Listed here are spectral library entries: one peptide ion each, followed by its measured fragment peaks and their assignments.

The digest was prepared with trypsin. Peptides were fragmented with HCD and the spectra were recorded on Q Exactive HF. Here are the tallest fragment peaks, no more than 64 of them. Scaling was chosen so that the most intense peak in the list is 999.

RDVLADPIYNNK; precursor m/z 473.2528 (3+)
100.076 63; 101.072 82; 102.055 84; 104.053 98; 117.066 134;
120.081 114; 129.066 59; 129.102 463 "y1-H2O"; 130.065 85; 130.087 177 "y1-NH3";
136.076 298 "imm Y"; 143.082 481; 145.061 449; 147.113 383 "y1"; 159.092 94;
170.060 79; 171.077 140; 173.129 82; 183.149 341 "PI-CO internal"; 185.092 90 "DP-CO internal";
187.072 155 "AD internal"; 191.085 250; 199.181 125; 211.144 155 "PI internal"; 213.087 57 "DP internal";
216.098 100; 219.080 85; 226.119 84; 227.176 62; 233.128 68;
244.130 66 "y2-NH3"; 255.110 63 "b2-NH3"; 260.197 72; 261.124 56 "y4-NH3²⁺"; 261.156 189 "y2";
272.135 168 "b2"; 273.120 81; 278.113 96 "YN internal"; 302.665 110; 310.176 120;
315.145 141; 323.136 62; 371.204 317 "b3"; 374.703 154 "y6²⁺"; 375.200 194 "y3";
456.293 130 "a4"; 480.282 69; 483.068 107; 484.288 516 "b4"; 527.330 149 "a5";
538.262 580 "y4"; 555.325 373 "b5"; 574.335 302; 595.309 59; 598.368 121;
607.309 111; 651.346 247 "y5"; 653.328 62 "b6-NH3"; 670.353 999 "b6"; 673.402 58;
726.350 164; 730.427 270; 748.400 238 "y6"; 801.464 82
Probability: 99%

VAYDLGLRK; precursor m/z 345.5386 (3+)
104.053 30; 110.072 24; 112.087 10 "imm R-NH3"; 115.087 11; 119.050 37;
120.081 102; 129.102 143 "y1-H2O"; 130.086 81 "y1-NH3"; 136.076 999 "imm Y"; 141.102 28;
143.118 333 "a2"; 147.113 114 "y1"; 158.092 10; 166.086 11; 171.113 135 "b2";
173.129 11; 175.119 71; 187.144 37; 200.140 14 "y3-NH3²⁺"; 201.124 89 "DL-CO internal";
207.113 640 "AY-CO internal"; 215.139 13; 216.252 13; 227.103 12; 229.118 30 "DL internal";
233.092 75; 235.108 140 "AY internal"; 244.166 11; 246.181 46; 251.103 78 "YD-CO internal";
260.197 12; 279.097 187 "YD internal"; 286.188 12 "y2-NH3"; 288.203 11; 293.706 28 "y5²⁺";
294.182 13; 302.671 52; 303.214 28 "y2"; 330.166 10; 331.235 13;
350.135 182 "AYD internal"; 416.297 52 "y3"; 432.751 24 "y7²⁺"; 440.298 13 "LGLR internal"; 449.204 11 "b4";
456.292 29 "y4-NH3"; 458.309 101; 462.275 12; 473.320 422 "y4"; 555.325 14;
569.377 25 "y5-NH3"; 573.335 108; 576.342 34; 586.404 401 "y5"; 683.417 22 "y6-H2O";
684.409 31 "y6-NH3"; 701.431 536 "y6"; 864.491 26 "y7"
Probability: 99%

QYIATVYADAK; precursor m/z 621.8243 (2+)
101.072 105 "a1"; 104.053 113; 120.081 151; 129.102 483 "y1-H2O"; 130.086 211 "y1-NH3";
133.061 105; 136.076 999 "imm Y"; 145.097 58 "AT-CO internal"; 147.113 376 "y1"; 157.097 59;
157.134 85 "IA-CO internal"; 173.092 196 "AT internal"; 173.129 99; 175.119 113; 181.097 212;
185.129 77 "IA internal"; 185.165 139; 186.088 113; 199.181 214; 200.140 90 "y2-H2O";
201.124 153 "y2-NH3"; 204.098 58; 213.160 72; 218.150 529 "y2"; 219.113 73;
227.176 96; 246.091 143; 246.124 362; 247.108 374; 249.160 76;
254.150 88; 264.134 484 "a2"; 268.166 72; 274.118 432 "b2-H2O"; 275.103 156 "b2-NH3";
292.129 320 "b2"; 302.663 140; 317.128 79; 333.177 190 "y3"; 350.134 137 "YAD internal";
360.192 133; 387.203 127 "b3-H2O"; 388.185 199 "b3-NH3"; 404.214 144 "y4"; 432.155 56;
458.240 58 "b4-H2O"; 489.213 65; 541.276 69; 542.260 101; 567.278 313 "y5";
612.819 94 "parent-H2O²⁺"; 640.346 64; 666.345 154 "y6"; 767.394 317 "y7"; 772.463 68;
820.420 59 "y8-H2O"; 821.416 67 "b7-H2O"; 836.403 61; 837.400 81; 838.431 401 "y8";
950.484 93; 951.513 259 "y9"; 1007.481 81 "b9-H2O"; 1015.541 79
Probability: 99%

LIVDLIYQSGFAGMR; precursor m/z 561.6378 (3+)
101.071 145 "imm Q"; 102.055 48; 104.053 39 "imm M"; 110.072 102; 120.081 491 "imm F";
126.055 50; 128.092 27; 129.102 230; 136.076 999 "imm Y"; 136.082 33;
147.113 27; 154.050 56; 159.092 53; 171.077 96; 173.129 30;
175.119 131 "y1"; 181.097 101; 183.150 29; 185.164 34; 187.108 49 "VD-CO internal";
189.087 322; 195.076 28; 198.089 27; 199.181 488 "a2"; 201.123 95 "DL-CO internal";
203.118 97; 207.114 27; 215.103 50 "VD internal"; 216.062 36; 217.082 245;
217.138 27; 227.175 252 "b2"; 229.119 122 "DL internal"; 231.113 32; 233.165 45;
249.124 38; 292.129 56 "YQ internal"; 299.099 55; 302.660 91; 302.682 109;
308.996 29; 316.125 34; 316.149 28; 328.187 260 "IVD internal"; 332.108 213;
342.203 97 "DLI internal"; 346.154 35 "y3-NH3"; 363.181 128 "y3"; 410.241 33; 428.251 91;
434.218 158 "y4"; 441.270 188 "b4"; 455.286 58; 554.356 134 "b5"; 581.287 46 "y5";
638.309 176 "y6"; 667.440 37 "b6"; 725.340 377 "y7"; 835.386 27 "y8-H2O"; 836.370 53 "y8-NH3";
853.398 47 "y8"; 981.078 28; 1016.459 105 "y9"; 1287.897 26
Probability: 99%

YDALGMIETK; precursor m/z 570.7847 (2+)
104.053 49 "imm M"; 110.072 95; 119.050 48; 120.081 268; 127.087 55;
129.102 223 "y1-H2O"; 130.087 85 "y1-NH3"; 136.076 999 "imm Y"; 147.113 154 "y1"; 155.082 75;
157.134 87; 159.077 67; 159.092 53; 159.113 45; 169.097 52;
169.133 41; 173.128 51; 175.119 55; 183.149 59; 185.165 64;
187.108 50; 187.145 48; 197.129 63; 200.140 48; 201.124 102;
207.113 59; 211.144 43; 215.139 26 "IE-CO internal"; 217.134 235; 233.092 159;
243.134 46 "IE internal"; 245.129 237; 248.161 138 "y2"; 249.160 46; 251.103 231 "a2";
268.166 44; 277.154 50; 279.097 557 "b2"; 302.153 51 "LGM internal"; 302.663 84;
316.166 110; 339.166 74; 345.224 119; 350.135 230 "b3"; 359.192 71 "y3-H2O";
377.203 67 "y3"; 407.230 52; 489.303 45; 567.290 48; 588.372 123;
603.313 41 "y5-H2O"; 630.356 54; 678.349 278 "y6"; 687.440 102; 690.379 74;
791.433 95 "y7"; 800.527 40; 826.478 314; 862.471 126 "y8"; 897.511 144;
954.593 60; 977.498 80 "y9"; 1041.628 60; 1044.581 51
Probability: 99%

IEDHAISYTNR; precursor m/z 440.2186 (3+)
101.071 92; 102.056 110 "imm E"; 104.053 160; 110.072 744 "imm H"; 113.071 187;
115.051 72; 120.081 131; 129.102 456; 130.087 280; 131.082 42;
136.076 999 "imm Y"; 141.066 47; 147.113 398; 156.077 106; 157.061 109;
157.134 87; 158.093 197 "y1-NH3"; 159.077 117; 161.074 46; 173.092 77;
175.119 334 "y1"; 183.113 46 "IS-H2O internal"; 186.087 87; 187.071 77; 199.180 45;
200.140 96; 201.124 42 "IS internal"; 207.113 301; 209.104 133 "HA internal"; 215.029 60;
215.139 205 "a2"; 218.150 101; 223.108 44; 225.098 192 "DH-CO internal"; 253.093 372 "DH internal";
256.093 81; 289.162 119 "y2"; 302.676 168; 305.183 111; 324.132 133 "DHA internal";
364.125 232 "EDH-H2O internal"; 373.183 41 "y3-NH3"; 376.219 128; 382.135 200 "EDH internal"; 390.209 305 "y3";
435.164 139; 453.172 171 "EDHA internal"; 481.246 46 "y8²⁺"; 491.246 239; 495.220 102 "b4";
538.262 99 "a5"; 553.273 211 "y4"; 566.257 208 "b5"; 590.315 46; 619.350 82;
640.306 688 "y5"; 651.308 76; 660.381 122; 677.361 97; 691.362 41;
728.336 43; 753.389 353 "y6"; 791.410 75; 824.426 376 "y7"
Probability: 99%